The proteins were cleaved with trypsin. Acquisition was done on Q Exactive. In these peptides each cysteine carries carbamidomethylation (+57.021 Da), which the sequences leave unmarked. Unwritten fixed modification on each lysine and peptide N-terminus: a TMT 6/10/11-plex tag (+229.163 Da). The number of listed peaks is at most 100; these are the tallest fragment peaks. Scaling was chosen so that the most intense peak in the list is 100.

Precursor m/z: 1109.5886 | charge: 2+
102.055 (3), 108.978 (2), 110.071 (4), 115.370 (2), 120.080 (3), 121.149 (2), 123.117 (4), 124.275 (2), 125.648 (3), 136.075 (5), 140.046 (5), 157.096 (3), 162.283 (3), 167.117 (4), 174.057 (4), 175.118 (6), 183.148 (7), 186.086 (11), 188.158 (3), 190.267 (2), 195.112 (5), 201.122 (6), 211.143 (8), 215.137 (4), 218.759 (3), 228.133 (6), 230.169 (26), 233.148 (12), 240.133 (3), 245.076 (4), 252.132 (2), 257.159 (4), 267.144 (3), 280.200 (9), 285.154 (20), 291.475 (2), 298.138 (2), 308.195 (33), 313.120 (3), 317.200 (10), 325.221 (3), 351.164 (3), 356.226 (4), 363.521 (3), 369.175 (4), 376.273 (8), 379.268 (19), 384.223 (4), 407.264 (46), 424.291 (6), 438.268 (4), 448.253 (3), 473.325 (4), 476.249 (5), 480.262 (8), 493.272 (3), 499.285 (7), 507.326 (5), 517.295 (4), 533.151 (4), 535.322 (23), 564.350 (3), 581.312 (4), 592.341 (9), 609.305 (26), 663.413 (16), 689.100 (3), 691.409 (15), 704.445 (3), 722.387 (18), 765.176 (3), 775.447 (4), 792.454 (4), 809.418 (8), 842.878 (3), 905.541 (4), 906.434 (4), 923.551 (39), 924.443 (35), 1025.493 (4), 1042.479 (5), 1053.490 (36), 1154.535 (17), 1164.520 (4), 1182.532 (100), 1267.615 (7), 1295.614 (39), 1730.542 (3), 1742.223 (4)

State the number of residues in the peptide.
18 residues long.

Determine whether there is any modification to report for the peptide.
No, none.

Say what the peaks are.
233.15 → y2 +TL
517.30 → y5 +QGV
923.55 → y9
317.20 → b1 +S
480.26 → b2 +Y
609.31 → b3 +E
722.39 → b4 +L
809.42 → b5 +S
924.44 → b6 +D
1053.49 → b7 +E
1182.53 → b8 +E
1295.61 → b9 +I
215.14 → y2-H2O
499.29 → y5-H2O
905.54 → y9-H2O
906.43 → b6-H2O
1164.52 → b8-H2O
581.31 → a3
1025.49 → a7
1154.54 → a8
1267.62 → a9
157.10 → GV internal
167.12 → PP-CO internal
183.15 → IP-CO internal
186.09 → QG internal
195.11 → PP internal
201.12 → LS internal
211.14 → IP internal
228.13 → VQ internal
245.08 → DE internal
285.15 → VQG internal
308.20 → IPP internal
384.22 → VQGV internal
407.26 → PPLV internal
438.27 → PLVQ internal
535.32 → PPLVQ internal
592.34 → PPLVQG internal
102.06 → immonium E
136.08 → immonium Y
230.17 → intact tag

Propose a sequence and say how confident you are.
SYELSDEEIPPLVQGVTL 0.99

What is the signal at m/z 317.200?
m/z 317.200, ion b1, the first residue (S), charge 1+.

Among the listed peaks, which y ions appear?
y2, y5 and y9.